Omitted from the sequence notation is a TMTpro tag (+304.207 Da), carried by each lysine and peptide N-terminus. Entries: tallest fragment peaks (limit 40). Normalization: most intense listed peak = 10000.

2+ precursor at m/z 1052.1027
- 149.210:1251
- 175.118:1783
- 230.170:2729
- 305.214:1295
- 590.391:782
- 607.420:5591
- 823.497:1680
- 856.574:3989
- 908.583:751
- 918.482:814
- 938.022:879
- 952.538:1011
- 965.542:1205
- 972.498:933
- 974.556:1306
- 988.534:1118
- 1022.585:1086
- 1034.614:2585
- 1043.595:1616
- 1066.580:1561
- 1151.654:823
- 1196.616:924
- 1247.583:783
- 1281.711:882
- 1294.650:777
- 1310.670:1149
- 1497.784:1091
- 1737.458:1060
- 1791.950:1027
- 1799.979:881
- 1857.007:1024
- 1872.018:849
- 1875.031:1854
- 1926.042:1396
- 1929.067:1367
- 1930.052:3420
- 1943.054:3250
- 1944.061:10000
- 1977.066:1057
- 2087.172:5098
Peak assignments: 175.118 (y_1), 607.420 (y_2), 823.497 (y_4), 952.538 (y_5), 1066.580 (y_6), 908.583 (b_3), 1151.654 (b_5), 1929.067 (b_9), 590.391 (y_2-NH3), 1043.595 (p-NH3(2+)), 305.214 (tag ion)
Possible peptides: {"GKNENESEKR": "99%"}
Elemental formula: C70[13C]21H154N20[15N]6O29
Mass error: +0.3 ppm
Intensity explained: 25%
Backbone bonds with an ion: 6 of 9
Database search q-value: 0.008
Observed mass: 2102.191 Da
Stretches of unproven order: G1-N3, S7-E8

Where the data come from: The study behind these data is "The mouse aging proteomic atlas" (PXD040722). The sample was obtained from Mus musculus. Conditions of this sample: strain: C57BL/6J; genotype: wild type; mixed in run: ages 6, 15, 24 and 30 months. The proteins underwent trypsin digestion. What were the spectra measured on? Orbitrap Fusion Lumos.